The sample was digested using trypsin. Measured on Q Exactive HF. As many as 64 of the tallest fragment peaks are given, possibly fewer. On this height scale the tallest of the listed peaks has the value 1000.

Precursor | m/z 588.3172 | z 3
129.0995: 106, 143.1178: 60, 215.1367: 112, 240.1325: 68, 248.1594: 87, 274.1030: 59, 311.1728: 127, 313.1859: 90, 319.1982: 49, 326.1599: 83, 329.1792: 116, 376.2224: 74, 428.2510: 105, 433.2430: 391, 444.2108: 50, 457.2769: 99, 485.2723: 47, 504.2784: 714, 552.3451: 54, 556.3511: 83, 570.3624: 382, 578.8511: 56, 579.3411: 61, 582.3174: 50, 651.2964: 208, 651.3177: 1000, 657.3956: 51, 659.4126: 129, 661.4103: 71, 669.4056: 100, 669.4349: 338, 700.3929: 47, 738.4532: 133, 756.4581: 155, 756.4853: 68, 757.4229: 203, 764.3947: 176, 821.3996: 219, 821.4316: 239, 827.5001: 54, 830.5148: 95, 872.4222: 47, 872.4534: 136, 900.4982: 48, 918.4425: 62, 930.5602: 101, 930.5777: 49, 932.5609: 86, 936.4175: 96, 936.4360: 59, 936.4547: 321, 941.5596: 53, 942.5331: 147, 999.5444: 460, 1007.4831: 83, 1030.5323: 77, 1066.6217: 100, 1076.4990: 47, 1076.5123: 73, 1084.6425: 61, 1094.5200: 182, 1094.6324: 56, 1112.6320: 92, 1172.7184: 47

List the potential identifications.
1. IKGVTAVSADGLM(+15.99)AGGATK, probability 99%

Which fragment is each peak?
248.16 y2
274.10 internal SAD
319.20 y3
326.16 y7++
376.22 y4
433.24 y5
504.28 y6
552.35 b6-H2O
570.36 b6
582.32 precursor-H2O+++
651.32 y7
669.43 b7
738.45 b8-H2O
756.46 b8
757.42 y9-CH4SO
764.39 y8
821.43 y9
827.50 b9
872.45 y10-CH4SO
918.44 y10-H2O
936.45 y10
942.53 b10
999.54 b11
1007.48 y11
1076.50 y12-H2O
1084.64 a12
1094.52 y12
1094.63 b12-H2O
1112.63 b12

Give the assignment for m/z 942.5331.
m/z 942.5331 is b10: the first 10 residues (IKGVTAVSAD), charge 1+.